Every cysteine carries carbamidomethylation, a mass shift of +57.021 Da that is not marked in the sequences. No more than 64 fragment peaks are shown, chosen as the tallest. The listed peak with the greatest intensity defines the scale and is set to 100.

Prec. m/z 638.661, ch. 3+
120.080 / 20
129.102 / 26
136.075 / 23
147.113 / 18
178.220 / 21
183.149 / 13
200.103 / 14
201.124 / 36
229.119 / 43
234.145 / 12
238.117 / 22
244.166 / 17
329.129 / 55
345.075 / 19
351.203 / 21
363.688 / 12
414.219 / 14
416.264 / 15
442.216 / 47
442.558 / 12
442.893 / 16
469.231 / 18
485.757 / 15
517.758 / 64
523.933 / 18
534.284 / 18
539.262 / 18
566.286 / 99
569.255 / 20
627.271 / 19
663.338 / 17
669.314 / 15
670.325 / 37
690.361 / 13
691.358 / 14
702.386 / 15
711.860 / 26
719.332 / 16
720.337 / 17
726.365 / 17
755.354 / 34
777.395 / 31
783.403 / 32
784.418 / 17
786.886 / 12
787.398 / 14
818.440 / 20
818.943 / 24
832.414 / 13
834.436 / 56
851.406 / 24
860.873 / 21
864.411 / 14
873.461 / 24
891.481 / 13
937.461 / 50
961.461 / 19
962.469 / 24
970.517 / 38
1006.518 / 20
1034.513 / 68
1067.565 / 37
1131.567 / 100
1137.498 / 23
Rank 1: EVIPACLPPPNYM[Oxidation]VAAR
Confidence: confident, 99%
Share of listed intensity explained: 51%
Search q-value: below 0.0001
Measured neutral mass: 1912.961 Da
Order not shown by the fragments: E1-V2, P4-C6, P10-N11, Y12-M13, V14-R17
Peak annotations:
136.075: Imm-Y
201.124: a2
229.119: b2
329.129: internal PAC
363.688: y6++
416.264: y4
442.216: internal IPAC
469.231: y8++
485.757: y9-CH4SO++
517.758: y9++
534.284: y10-CH4SO++
566.286: y10++
670.325: b6
726.365: y6
783.403: b7
786.886: y14++
873.461: y8-CH4SO
937.461: y8
970.517: y9-CH4SO
1034.513: y9
1067.565: y10-CH4SO
1131.567: y10

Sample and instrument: The sample was digested using trypsin. These are HCD spectra acquired on Orbitrap Fusion Lumos.